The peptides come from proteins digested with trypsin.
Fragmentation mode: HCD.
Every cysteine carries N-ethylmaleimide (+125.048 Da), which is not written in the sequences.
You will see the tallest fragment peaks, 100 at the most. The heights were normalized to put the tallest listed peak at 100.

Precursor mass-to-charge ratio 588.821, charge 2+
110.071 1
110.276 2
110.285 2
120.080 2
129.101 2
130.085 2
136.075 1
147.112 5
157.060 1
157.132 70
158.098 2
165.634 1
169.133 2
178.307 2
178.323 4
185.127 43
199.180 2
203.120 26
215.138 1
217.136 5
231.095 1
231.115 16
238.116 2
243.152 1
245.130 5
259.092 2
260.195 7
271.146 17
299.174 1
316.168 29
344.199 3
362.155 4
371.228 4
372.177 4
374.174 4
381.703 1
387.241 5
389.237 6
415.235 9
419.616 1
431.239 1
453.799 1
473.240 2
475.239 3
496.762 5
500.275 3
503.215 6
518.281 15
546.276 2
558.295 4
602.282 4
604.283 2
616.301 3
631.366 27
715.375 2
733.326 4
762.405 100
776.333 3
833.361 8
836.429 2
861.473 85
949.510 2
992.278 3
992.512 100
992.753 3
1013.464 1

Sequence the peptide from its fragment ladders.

The precursor, m/z 588.821 with charge state 2+, has neutral mass 1175.627 Da.

Beginning at water plus a proton (19.018), read the y ions from the C-terminus:
y1 147.112: +128.094 = K
y2 260.195: +113.083 = L/I
y3 389.237: +129.042 = E
y4 518.281: +129.044 = E
y5 631.366: +113.085 = L/I
y6 762.405: +131.039 = M
y7 861.473: +99.068 = V
y8 992.512: +131.039 = M
Last y -> MH+ (whole peptide): 184.12 = tentatively A + L/I, order unknown

b series from the N-terminal end, starting value H+ (1.007):
b2 185.127: +184.120 = tentatively A + L/I, order unknown
b3 316.168: +131.041 = M
b4 415.235: +99.067 = V
b5 546.276: +131.041 = M

These singly charged ions give only part of the sequence: [184.120 Da]MVMLEELK. L stands for leucine or isoleucine, which have the same mass.

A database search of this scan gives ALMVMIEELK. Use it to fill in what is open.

184.120 Da is AL, whose residues add up to 184.121.
The whole peptide comes to 1175.629 Da, against 1175.627 measured.

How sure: 99%
Explained peaks: {"147.11": "y1", "260.20": "y2", "389.24": "y3", "518.28": "y4", "631.37": "y5", "762.41": "y6", "381.70": "y6(2+)", "861.47": "y7", "431.24": "y7(2+)", "992.51": "y8", "496.76": "y8(2+)", "185.13": "b2", "316.17": "b3", "415.24": "b4", "546.28": "b5", "129.10": "y1-18", "130.09": "y1-17", "371.23": "y3-18", "500.28": "y4-18", "157.13": "a2", "387.24": "a4", "203.12": "internal MV-28", "217.14": "internal LM-28", "231.10": "internal EE-28", "231.12": "internal MV", "245.13": "internal LM", "259.09": "internal EE", "344.20": "internal LMV", "362.16": "internal MVM", "372.18": "internal IEE", "374.17": "internal MIE", "473.24": "internal VMIE", "475.24": "internal LMVM", "503.22": "internal MIEE"}